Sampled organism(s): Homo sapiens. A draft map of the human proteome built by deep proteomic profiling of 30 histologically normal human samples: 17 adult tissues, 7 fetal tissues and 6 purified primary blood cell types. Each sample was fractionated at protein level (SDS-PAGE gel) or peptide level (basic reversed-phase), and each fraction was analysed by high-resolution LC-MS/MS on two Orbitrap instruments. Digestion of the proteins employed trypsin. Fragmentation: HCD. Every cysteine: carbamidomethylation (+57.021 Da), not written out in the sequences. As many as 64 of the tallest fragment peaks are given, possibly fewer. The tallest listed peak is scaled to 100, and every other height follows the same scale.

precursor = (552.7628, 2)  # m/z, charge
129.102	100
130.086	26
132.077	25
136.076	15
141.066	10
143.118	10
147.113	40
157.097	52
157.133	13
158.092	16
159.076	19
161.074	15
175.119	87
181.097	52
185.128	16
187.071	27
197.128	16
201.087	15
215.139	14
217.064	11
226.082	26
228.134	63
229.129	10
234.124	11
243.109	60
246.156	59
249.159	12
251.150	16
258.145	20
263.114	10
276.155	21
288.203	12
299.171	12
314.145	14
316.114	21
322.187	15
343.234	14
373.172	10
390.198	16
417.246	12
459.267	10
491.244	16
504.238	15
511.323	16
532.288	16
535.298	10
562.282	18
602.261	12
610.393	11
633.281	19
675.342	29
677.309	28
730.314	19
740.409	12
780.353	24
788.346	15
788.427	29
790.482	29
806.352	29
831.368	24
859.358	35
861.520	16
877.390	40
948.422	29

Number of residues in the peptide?
The peptide has 10 residues.

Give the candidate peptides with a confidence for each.
[+43.0058]-LAAEDATNEK
Assignment confidence: firm

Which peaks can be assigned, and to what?
a1 = 129.102; y1-NH3 = 130.086; y1 = 147.113; b1 = 157.097; b2 = 228.134; y2-H2O = 258.145; y2 = 276.155; b3 = 299.171; int. AED = 316.114; y3-NH3 = 373.172; y3 = 390.198; y4 = 491.244; y5 = 562.282; y6 = 677.309; y7-H2O = 788.346; y7 = 806.352; y8 = 877.390; y9 = 948.422

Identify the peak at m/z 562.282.
mz=562.282; ion=y5; description=the last 5 residues (ATNEK), charge 1+